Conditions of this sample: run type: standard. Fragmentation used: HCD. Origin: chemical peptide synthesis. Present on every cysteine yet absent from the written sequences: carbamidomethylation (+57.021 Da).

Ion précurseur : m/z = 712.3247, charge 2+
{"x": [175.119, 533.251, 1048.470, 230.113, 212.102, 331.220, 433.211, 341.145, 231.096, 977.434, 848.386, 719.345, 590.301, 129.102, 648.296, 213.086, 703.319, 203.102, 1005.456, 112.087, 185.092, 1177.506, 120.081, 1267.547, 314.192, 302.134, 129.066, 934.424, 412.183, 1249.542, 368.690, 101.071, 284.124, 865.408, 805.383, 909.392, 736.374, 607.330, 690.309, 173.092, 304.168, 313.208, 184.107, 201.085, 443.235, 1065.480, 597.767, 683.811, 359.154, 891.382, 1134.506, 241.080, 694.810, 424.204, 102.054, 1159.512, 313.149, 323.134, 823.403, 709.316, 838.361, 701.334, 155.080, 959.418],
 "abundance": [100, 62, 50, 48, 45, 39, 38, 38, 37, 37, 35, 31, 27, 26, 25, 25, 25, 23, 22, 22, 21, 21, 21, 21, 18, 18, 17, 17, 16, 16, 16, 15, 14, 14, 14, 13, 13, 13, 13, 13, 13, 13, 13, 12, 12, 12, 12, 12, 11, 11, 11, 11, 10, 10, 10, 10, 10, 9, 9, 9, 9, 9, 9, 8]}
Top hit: GATEAEEEFERR
How sure: 0.99
Modifications: none
Molecular formula: C58H90N18O24
Calculated mass: 1422.6375 Da
Explained intensity: 76%
Order taken from the database: A5-E6, F9-E10
Explained peaks: 101.071 is a2, 102.054 is imm. E, 112.087 is imm. R-NH3, 120.081 is imm. F, 129.066 is b2, 155.080 is int(AT-H2O), 173.092 is int(AT), 175.119 is y1, 201.085 is int(EA), 203.102 is int(TE-CO), 212.102 is b3-H2O, 213.086 is int(TE-H2O), 230.113 is b3, 231.096 is int(TE), 284.124 is int(ATE-H2O), 302.134 is int(ATE), 313.208 is y2-H2O, 314.192 is y2-NH3, 331.220 is y2, 341.145 is b4-H2O, 359.154 is b4, 412.183 is b5-H2O, 424.204 is y6-H2O^2+, 433.211 is y6^2+, 443.235 is y3-NH3, 533.251 is y8^2+, 590.301 is y4-NH3, 597.767 is y9^2+, 607.330 is y4, 648.296 is y10^2+, 683.811 is y11^2+, 703.319 is precursor-H2O^2+, 719.345 is y5-NH3, 736.374 is y5, 848.386 is y6-NH3, 865.408 is y6, 977.434 is y7-NH3, 1048.470 is y8-NH3, 1177.506 is y9-NH3, 1249.542 is b11